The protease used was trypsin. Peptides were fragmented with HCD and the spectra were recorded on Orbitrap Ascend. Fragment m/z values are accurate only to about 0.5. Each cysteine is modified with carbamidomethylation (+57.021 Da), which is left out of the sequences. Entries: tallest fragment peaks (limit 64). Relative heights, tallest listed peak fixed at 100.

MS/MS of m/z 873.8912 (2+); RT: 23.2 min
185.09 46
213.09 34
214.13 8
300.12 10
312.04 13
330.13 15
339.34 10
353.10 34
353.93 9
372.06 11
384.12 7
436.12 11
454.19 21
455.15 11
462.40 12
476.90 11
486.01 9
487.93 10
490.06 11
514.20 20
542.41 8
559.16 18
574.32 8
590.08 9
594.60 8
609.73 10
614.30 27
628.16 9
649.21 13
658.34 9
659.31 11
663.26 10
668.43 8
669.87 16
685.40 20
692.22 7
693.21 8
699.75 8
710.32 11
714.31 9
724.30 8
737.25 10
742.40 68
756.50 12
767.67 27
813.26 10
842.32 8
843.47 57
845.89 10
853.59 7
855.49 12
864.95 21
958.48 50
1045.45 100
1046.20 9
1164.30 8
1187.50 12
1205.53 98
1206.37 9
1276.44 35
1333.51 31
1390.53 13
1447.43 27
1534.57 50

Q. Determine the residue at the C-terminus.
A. Arginine (R).

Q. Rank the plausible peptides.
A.
1. LVSGGGACSDTGACTPAR(+10.01) (confidence 0.99)

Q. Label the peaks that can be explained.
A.
* 185.09 = y1 or a2
* 213.09 = b2
* 300.12 = b3
* 353.10 = y3
* 353.93 = y3 iso1
* 436.12 = y4-H2O
* 454.19 = y4
* 514.20 = a7 or y10-H2O++
* 542.41 = b7
* 614.30 = y5
* 658.34 = y13-H2O++
* 668.43 = y6-NH3
* 685.40 = y6
* 742.40 = y7
* 843.47 = y8
* 864.95 = p-H2O++
* 958.48 = y9
* 1045.45 = y10
* 1187.50 = y11-H2O
* 1205.53 = y11
* 1206.37 = y11 iso1
* 1276.44 = y12
* 1333.51 = y13
* 1390.53 = y14
* 1447.43 = y15
* 1534.57 = y16

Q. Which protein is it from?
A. Protein Hook homolog 1 (HOOK1, Q9UJC3), residues 685 to 702.

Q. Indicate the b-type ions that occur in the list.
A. b2, b3 and b7.

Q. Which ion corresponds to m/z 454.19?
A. At m/z 454.19 the ion is y4, which denotes the last 4 residues (TPAR), charge 1+.